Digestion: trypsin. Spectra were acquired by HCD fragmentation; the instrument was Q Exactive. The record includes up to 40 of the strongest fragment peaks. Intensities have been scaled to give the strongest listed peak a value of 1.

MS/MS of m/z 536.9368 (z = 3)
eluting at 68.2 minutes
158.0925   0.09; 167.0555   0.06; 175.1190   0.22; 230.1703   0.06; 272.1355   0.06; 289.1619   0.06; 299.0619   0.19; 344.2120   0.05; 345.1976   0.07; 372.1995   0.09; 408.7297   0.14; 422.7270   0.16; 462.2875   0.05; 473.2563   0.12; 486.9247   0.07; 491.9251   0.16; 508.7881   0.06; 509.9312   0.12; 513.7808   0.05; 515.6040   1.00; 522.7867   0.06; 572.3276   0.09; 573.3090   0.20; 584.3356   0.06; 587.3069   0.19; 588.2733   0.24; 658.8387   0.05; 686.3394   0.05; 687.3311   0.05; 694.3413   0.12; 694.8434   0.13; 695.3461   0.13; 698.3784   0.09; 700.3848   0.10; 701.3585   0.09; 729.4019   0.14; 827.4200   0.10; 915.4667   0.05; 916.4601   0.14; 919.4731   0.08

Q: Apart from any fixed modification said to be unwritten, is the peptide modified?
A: The answer is yes: a TMT 6/10/11-plex tag on the N-terminus and oxidation on M9.

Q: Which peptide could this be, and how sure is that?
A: (tmt)-NTRNEISEM(ox)NR (confidence 99%)

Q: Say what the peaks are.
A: 158.0925 [y1-NH3] | 175.1190 [y1] | 230.1703 [whole tag] | 272.1355 [y2-NH3] | 289.1619 [y2] | 344.2120 [b1] | 372.1995 [y3-CH4SO] | 422.7270 [b5++] | 513.7808 [b7-H2O++] | 515.6040 [parent-CH4SO+++] | 522.7867 [b7++] | 584.3356 [b3-NH3] | 587.3069 [b8++] | 588.2733 [y5-CH4SO] | 698.3784 [b4-NH3] | 701.3585 [y6-CH4SO] | 827.4200 [b5-NH3]